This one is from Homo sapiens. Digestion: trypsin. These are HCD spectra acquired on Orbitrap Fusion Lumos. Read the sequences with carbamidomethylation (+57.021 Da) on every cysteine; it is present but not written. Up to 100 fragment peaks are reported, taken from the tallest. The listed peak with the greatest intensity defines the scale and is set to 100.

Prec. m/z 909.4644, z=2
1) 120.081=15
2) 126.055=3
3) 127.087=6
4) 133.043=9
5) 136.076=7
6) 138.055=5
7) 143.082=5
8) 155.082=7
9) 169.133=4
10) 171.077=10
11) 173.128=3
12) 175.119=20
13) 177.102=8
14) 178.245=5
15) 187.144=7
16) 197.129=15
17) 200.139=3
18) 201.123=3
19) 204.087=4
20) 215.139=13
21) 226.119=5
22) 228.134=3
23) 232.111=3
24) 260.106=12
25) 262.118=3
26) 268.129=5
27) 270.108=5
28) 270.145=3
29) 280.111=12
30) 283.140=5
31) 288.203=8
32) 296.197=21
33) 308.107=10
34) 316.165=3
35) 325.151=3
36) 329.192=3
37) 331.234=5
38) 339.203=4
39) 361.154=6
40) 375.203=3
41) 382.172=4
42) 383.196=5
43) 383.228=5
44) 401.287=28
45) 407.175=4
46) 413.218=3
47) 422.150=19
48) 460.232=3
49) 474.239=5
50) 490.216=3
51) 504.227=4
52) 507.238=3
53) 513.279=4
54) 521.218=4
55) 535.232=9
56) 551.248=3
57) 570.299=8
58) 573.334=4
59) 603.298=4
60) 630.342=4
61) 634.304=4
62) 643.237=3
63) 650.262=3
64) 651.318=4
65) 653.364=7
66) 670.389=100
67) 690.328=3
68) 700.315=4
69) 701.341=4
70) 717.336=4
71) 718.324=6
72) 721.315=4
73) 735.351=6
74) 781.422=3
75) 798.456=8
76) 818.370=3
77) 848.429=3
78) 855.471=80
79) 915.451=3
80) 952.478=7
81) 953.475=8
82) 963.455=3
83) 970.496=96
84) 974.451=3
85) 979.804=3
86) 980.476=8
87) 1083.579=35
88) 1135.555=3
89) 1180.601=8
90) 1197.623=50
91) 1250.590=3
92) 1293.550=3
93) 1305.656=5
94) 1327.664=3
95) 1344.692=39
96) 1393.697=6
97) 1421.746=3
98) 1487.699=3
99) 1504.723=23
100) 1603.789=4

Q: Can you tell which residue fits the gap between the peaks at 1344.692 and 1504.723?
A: Gap 160.031: cysteine (C) with carbamidomethylation, residue mass 160.031.

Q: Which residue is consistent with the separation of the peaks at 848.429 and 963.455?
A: gap=115.026; residue=aspartate (D); residue mass=115.027

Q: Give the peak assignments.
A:
- 175.12: y1+ +R
- 288.20: y2+ +L
- 401.29: y3+ +I
- 573.33: y5+ +GD
- 670.39: y6+ +P
- 855.47: y8+ +GQ
- 970.50: y9+ +D
- 1083.58: y10+ +I
- 1197.62: y11+ +N
- 1344.69: y12+ +F
- 1504.72: y13+ +C
- 1603.79: y14+ +V
- 215.14: b2+ +LT
- 474.24: b4+ +VC
- 735.35: b6+ +FN
- 848.43: b7+ +I
- 963.46: b8+ +D
- 653.36: y6-NH3+
- 781.42: y7-NH3+
- 952.48: y9-H2O+
- 953.48: y9-NH3+
- 1180.60: y11-NH3+
- 1327.66: y12-NH3+
- 1487.70: y13-NH3+
- 197.13: b2-H2O+
- 296.20: b3-H2O+
- 603.30: b5-H2O+
- 717.34: b6-H2O+
- 718.32: b6-NH3+
- 187.14: a2+
- 127.09: internal PG-CO
- 155.08: internal PG
- 173.13: internal TV-CO
- 200.14: internal NI-CO
- 201.12: internal TV
- 226.12: internal QP
- 228.13: internal NI
- 232.11: internal VC-CO
- 260.11: internal VC
- 262.12: internal FN
- 270.11: internal PGD
- 280.11: internal CF-CO
- 283.14: internal GQP
- 308.11: internal CF
- 361.15: internal TVC
- 375.20: internal FNI
- 407.18: internal VCF
- 422.15: internal CFN
- 521.22: internal VCFN
- 535.23: internal CFNI
- 120.08: imm F
- 133.04: imm C(cam)

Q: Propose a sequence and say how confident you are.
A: LTVCFNIDGQPGDILR - 99%

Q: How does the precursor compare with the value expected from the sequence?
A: The calculated m/z comes out at 909.4644, for an error of 0.0 ppm.

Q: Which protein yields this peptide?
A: Inter-alpha-trypsin inhibitor heavy chain H5 (ITIH5, Q86UX2), residues 693 to 708.